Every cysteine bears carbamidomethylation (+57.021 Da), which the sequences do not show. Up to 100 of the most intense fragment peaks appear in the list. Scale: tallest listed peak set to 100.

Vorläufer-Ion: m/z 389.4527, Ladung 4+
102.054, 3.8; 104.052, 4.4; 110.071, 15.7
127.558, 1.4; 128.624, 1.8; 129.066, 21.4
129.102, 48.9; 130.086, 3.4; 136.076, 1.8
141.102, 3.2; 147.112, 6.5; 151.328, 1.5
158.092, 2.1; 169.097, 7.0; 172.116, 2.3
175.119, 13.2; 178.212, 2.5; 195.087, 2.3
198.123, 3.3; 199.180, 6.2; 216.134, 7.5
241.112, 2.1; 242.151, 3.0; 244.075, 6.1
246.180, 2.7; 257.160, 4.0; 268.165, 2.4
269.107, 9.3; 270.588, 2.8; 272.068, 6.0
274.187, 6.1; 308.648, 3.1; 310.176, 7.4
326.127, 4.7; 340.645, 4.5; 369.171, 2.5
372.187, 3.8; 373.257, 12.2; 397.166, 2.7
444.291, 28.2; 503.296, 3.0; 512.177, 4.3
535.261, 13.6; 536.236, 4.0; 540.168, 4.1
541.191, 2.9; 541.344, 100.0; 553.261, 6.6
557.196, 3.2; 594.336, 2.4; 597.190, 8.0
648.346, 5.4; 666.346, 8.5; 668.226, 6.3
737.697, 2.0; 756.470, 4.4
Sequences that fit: {"ECMHGALSKPAVVR": "90%"}
Mods: only the fixed ones | Chemical formula: C65H111N21O19S2 | Monoisotopic mass: 1553.7807 Da | Cleavages seen: 6 of 13 | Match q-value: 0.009 | Measured neutral mass: 1553.782 Da
Fragment ions: a1 102.05, imm M 104.05, imm H 110.07, GA internal 129.07, PA-CO internal 141.10, y1-NH3 158.09, PA internal 169.10, y1 175.12, HG internal 195.09, SK-H2O internal 198.12, SK internal 216.13, MH-CO internal 241.11, GAL internal 242.15, y2-NH3 257.16, PAV internal 268.17, MH internal 269.11, b4-H2O++ 270.59, b2-H2O 272.07, y2 274.19, MHG internal 326.13, y3 373.26, MHGA internal 397.17, y4 444.29, b4-H2O 540.17, y5 541.34, b5-H2O 597.19, b6-H2O 668.23, y7 756.47

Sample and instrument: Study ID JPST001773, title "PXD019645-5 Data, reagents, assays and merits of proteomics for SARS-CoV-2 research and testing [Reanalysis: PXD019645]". Proteins were proteolysed with trypsin. MS instrument: Orbitrap Fusion Lumos.